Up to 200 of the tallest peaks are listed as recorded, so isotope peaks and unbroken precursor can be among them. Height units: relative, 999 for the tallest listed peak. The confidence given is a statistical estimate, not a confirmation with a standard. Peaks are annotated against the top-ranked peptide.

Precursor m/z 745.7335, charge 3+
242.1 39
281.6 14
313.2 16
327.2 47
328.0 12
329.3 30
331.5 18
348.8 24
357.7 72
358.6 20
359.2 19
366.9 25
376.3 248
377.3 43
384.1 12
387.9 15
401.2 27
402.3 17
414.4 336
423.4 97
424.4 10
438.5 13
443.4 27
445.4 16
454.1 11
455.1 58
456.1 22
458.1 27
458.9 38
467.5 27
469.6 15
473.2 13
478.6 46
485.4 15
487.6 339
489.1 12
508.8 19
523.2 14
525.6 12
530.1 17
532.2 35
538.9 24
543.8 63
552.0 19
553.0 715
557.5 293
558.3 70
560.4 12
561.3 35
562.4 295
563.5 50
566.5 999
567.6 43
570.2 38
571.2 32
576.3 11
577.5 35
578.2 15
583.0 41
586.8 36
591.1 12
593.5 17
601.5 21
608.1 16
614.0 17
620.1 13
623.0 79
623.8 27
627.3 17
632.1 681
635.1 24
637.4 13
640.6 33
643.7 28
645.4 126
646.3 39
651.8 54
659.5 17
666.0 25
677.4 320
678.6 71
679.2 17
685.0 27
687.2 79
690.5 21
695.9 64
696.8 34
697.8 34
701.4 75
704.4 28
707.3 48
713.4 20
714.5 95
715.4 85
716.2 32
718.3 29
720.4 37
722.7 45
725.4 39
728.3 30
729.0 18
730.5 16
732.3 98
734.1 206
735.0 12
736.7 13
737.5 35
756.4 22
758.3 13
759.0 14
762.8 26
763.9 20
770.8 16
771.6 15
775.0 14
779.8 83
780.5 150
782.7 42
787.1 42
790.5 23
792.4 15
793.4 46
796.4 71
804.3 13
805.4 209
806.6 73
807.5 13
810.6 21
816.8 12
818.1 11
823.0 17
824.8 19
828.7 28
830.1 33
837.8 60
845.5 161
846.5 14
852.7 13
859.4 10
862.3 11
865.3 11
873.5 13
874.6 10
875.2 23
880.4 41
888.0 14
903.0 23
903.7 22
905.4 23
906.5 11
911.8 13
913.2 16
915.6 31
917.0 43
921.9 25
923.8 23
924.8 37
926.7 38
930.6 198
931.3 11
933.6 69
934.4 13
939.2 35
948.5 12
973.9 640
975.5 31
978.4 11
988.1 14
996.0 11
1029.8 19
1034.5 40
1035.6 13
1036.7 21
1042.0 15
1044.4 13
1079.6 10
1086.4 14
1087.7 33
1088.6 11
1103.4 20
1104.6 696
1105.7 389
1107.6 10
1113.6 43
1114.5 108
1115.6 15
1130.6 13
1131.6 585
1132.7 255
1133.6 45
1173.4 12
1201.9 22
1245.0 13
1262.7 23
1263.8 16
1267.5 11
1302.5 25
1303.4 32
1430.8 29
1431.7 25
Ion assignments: 376.3 -> y1+, 562.4 -> y2+, 677.4 -> y3+, 805.4 -> y4+, 1131.6 -> y7+, 566.5 -> y7++, 1262.7 -> y8+, 632.1 -> y8++, 695.9 -> y9++, 532.2 -> b3+, 645.4 -> b4+, 732.3 -> b5+, 845.5 -> b6+, 423.4 -> b6++, 487.6 -> b7++, 1104.6 -> b8+, 553.0 -> b8++, 1430.8 -> b11+, 779.8 -> b12++, 930.6 -> b14++, 915.6 -> y5-H2O+, 1114.5 -> y7-NH3+, 557.5 -> y7-H2O++, 714.5 -> b5-H2O+, 377.3 -> y1+ iso1, 563.5 -> y2+ iso1, 646.3 -> b4+ iso1, 678.6 -> y3+ iso1, 806.6 -> y4+ iso1, 846.5 -> b6+ iso1, 1105.7 -> b8+ iso1, 1115.6 -> y7-NH3+ iso1, 1132.7 -> y7+ iso1, 1263.8 -> y8+ iso1, 1431.7 -> b11+ iso1
Putative peptide: [+229.1629]-SQSLSLQMPTQQDWK[+229.1629] (0.99)
Modified residues: a TMT 6/10/11-plex tag on the N-terminus and a TMT 6/10/11-plex tag on K15 | Precursor error: +0.7 ppm | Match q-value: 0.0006 | Organism: Mus musculus | Precursor neutral mass: 2234.179 Da | Stretches of unproven order: S1-S3, P9-Q11

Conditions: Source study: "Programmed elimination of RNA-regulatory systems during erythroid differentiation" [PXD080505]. Species listed for the study: Homo sapiens and Mus musculus. Sample conditions: material: sorted blood reticulocytes; method: TMT multiplexed, SPS-MS3 with FAIMS; fraction: BPRP fraction 10. Cleavage enzyme: trypsin. Fragmentation used: CID. MS2 resolution: low (0.5 m/z tolerance).